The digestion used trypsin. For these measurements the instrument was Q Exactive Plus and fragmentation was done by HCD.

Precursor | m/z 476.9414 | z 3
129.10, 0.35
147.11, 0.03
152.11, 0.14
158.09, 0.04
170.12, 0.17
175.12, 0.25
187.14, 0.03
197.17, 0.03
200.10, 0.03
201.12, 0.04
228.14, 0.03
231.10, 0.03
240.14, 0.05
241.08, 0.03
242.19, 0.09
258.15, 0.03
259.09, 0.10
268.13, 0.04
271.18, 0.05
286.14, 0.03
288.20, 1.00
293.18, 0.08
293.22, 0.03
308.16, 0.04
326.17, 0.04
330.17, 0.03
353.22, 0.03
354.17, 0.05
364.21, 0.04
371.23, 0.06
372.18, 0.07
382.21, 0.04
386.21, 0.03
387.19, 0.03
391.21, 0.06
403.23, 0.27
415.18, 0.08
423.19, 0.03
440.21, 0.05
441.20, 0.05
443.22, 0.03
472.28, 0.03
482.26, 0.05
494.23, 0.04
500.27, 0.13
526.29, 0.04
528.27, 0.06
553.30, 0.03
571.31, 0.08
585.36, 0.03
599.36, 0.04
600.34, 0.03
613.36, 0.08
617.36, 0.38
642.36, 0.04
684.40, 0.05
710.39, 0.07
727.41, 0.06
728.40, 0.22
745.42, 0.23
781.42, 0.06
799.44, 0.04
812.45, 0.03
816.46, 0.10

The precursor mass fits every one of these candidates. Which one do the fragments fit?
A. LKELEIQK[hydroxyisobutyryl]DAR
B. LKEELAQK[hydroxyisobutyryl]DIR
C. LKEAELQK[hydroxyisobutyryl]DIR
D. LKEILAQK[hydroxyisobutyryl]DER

Answer B: LKEELAQK[hydroxyisobutyryl]DIR. b and y ions with a match: 5 for A, 13 for B, 10 for C and 3 for D.

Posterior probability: 0.90
Fragment assignments: y1-NH3 at 158.09 | y1 at 175.12 | internal-AQ at 200.10 | internal-EE-CO at 231.10 | internal-KE-H2O at 240.14 | internal-EE-H2O at 241.08 | b2 at 242.19 | internal-KE at 258.15 | internal-EE at 259.09 | y2-NH3 at 271.18 | y2 at 288.20 | internal-K[hydroxyisobutyryl]D at 330.17 | b3-H2O at 353.22 | internal-EEL-H2O at 354.17 | y5-H2O(2+) at 364.21 | b3 at 371.23 | internal-EEL at 372.18 | y3-NH3 at 386.21 | internal-KEE at 387.19 | y3 at 403.23 | internal-EELA at 443.22 | a4 at 472.28 | b4-H2O at 482.26 | b4 at 500.27 | b9(2+) at 571.31 | y4-NH3 at 600.34 | b5 at 613.36 | y4 at 617.36 | b6 at 684.40 | y5-H2O at 727.41 | y5-NH3 at 728.40 | y5 at 745.42 | y6-NH3 at 799.44 | b7 at 812.45 | y6 at 816.46